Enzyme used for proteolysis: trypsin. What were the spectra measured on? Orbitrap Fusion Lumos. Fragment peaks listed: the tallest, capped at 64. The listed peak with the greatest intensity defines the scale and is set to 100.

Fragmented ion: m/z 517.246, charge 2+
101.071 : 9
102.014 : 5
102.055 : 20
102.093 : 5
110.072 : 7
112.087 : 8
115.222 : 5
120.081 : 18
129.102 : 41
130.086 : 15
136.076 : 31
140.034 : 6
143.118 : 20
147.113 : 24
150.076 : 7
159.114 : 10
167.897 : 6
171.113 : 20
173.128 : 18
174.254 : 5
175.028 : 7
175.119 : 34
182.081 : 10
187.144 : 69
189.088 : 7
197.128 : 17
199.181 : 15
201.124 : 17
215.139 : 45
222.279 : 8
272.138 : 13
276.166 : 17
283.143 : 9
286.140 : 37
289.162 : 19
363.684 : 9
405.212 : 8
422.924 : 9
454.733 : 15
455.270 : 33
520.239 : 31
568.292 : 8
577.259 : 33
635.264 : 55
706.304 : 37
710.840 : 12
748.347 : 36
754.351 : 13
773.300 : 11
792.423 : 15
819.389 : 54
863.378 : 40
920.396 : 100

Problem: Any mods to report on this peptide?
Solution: No.

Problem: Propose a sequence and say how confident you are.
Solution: LGDLDDETR
Confidence: 0.99

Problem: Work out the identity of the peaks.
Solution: 920.40 -> y8; 635.26 -> y5; 863.38 -> y7; 286.14 -> b3; 748.35 -> y6; 175.12 -> y1; 520.24 -> y4; 102.06 -> immonium E; 143.12 -> a2; 171.11 -> b2; 276.17 -> y2; 112.09 -> immonium R-NH3; 405.21 -> y3

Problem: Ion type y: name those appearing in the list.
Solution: y1, y2, y3, y4, y5, y6, y7 and y8.

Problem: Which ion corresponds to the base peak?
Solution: The peak at m/z 920.396 is the ion y8, which here means the last 8 residues (GDLDDETR), charge 1+.

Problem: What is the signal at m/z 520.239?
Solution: The ion at m/z 520.239 is y4, corresponding to the last 4 residues (DETR), charge 1+.

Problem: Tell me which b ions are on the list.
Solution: b2 and b3.